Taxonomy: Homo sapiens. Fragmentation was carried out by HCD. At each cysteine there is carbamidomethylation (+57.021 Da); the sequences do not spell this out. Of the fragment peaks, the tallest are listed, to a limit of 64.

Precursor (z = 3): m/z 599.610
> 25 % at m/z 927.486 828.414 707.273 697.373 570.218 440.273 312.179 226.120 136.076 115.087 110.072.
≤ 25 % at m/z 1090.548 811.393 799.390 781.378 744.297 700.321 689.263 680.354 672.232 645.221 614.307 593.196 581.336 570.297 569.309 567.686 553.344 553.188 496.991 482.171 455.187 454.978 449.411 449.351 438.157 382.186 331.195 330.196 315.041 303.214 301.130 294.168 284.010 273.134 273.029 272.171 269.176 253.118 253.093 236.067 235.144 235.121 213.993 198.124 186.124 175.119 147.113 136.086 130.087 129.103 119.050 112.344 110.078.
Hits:
1. PQNDDHYVMQEHRK 99%
Elemental formula: C75H113N25O25S
Organism: Homo sapiens
Observed mass: 1795.808 Da
Residues the ladder does not order: P1-Q2, N3-D4
Fragment ions:
136.08 imm(Y)
828.41 y(6)
707.27 b(6)
110.07 imm(H)
440.27 y(3)
226.12 b(2)
570.22 b(5)
927.49 y(7)
697.37 y(5)
198.12 a(2)
569.31 y(4)
1090.55 y(8)
129.10 y(1)-H2O
253.09 int. DH
303.21 y(2)
301.13 int. HY
689.26 b(6)-H2O
455.19 b(4)
147.11 y(1)
680.35 y(5)-NH3
811.39 y(6)-NH3
614.31 y(9)²⁺
294.17 int. HR
553.19 b(5)-NH3
130.09 y(1)-NH3
438.16 b(4)-NH3
273.13 int. HY-CO